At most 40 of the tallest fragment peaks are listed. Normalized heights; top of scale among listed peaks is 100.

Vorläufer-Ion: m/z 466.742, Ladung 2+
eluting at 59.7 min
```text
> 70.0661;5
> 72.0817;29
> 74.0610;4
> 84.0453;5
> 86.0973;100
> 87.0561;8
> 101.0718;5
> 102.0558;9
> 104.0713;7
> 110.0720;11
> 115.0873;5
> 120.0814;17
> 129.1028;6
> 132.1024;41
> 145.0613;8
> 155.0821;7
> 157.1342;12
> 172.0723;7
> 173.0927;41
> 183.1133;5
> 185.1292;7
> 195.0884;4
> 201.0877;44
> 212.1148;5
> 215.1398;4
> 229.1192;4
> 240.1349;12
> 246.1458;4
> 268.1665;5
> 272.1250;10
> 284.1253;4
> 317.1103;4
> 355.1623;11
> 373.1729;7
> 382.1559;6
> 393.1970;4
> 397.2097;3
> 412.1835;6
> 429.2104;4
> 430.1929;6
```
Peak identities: y1 +L 132.1024 | y2 +N 246.1458 | b2 +AE 201.0877 | b3 +A 272.1250 | b4 +T 373.1729 | y2-NH3 229.1192 | y5-H2O 429.2104 | y5-NH3 430.1929 | b4-H2O 355.1623 | a2 173.0927 | internal GS 145.0613 | internal GN 172.0723 | internal TL 215.1398 | immonium T 74.0610 | immonium E-H2O 84.0453 | immonium L/I 86.0973 | immonium N 87.0561 | immonium E 102.0558
Top candidate: AEATLGSGNL
Probability: 99%
Mods: none | Molecular formula: C38H65N11O16 | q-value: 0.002 | Measured neutral mass: 931.469 Da | Residues the ladder does not order: A1-E2, L5-G8

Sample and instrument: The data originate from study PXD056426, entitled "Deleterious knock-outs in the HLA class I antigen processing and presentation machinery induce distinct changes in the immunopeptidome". This one is from Homo sapiens. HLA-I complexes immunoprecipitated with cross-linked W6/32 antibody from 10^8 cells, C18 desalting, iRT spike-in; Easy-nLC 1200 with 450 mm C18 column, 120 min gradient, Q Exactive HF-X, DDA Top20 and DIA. Sample details: strain: HAP1; material: cultured cells; extract: HLA class I immunopeptides (W6/32 immunoprecipitation). These are peptides measured without any protease digest. Fragmentation | HCD.